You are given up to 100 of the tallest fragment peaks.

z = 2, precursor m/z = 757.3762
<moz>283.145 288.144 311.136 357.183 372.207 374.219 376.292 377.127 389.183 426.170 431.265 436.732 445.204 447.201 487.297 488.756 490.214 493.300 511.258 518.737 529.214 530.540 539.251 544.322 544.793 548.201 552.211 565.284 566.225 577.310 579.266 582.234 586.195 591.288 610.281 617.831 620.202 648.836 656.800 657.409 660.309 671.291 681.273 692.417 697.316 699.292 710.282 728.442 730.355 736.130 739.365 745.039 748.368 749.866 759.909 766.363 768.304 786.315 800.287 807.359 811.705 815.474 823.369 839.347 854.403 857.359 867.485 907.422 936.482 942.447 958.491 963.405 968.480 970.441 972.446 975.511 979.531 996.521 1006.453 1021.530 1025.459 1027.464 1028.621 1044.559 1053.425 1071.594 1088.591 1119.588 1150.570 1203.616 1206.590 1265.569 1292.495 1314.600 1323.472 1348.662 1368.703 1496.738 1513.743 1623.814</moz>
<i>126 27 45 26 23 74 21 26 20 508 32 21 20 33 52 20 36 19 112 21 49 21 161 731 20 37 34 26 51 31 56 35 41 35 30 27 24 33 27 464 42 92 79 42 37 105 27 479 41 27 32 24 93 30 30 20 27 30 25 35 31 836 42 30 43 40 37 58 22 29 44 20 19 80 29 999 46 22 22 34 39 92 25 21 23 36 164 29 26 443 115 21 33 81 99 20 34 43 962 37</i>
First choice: FYDLC(cam)SALGLQAR - firm, 99%
PTMs: carbamidomethylation on C5; Precursor error: -1.1 ppm; Cleavages seen: 9 of 12; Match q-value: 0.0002; Observed mass: 1512.738 Da; Residues whose order the peaks leave open: F1-Y2, Q11-R13
Marked peaks:
mz,ion
283.145,a2
311.136,b2
357.183,y3-NH3
374.219,y3
426.170,b3
487.297,y4
511.258,a4
539.251,b4
544.322,y5
544.793,y10(2+)
552.211,int. YDLC(cam)
657.409,y6
671.291,a5
681.273,b5-H2O
699.292,b5
728.442,y7
748.368,precursor-H2O(2+)
768.304,b6-H2O
786.315,b6
815.474,y8
839.347,b7-H2O
857.359,b7
942.447,a8
958.491,y9-NH3
970.441,b8
975.511,y9
1027.464,b9
1088.591,y10
1203.616,y11
1348.662,y12-H2O
1513.743,precursor

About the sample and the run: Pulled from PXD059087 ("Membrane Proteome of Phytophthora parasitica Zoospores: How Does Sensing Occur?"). The analysed material came from Phytophthora nicotianae. Experimental condition: material: zoospore flagella membrane fraction; time: zoospore stage; medium: V8 liquid medium, then 2% water agar for 7 days, zoospores released in water; extract: membrane-enriched (Mem-PER), SDS-PAGE gel band in-gel tryptic digest. Enzyme used for proteolysis: trypsin. MS used: timsTOF Pro.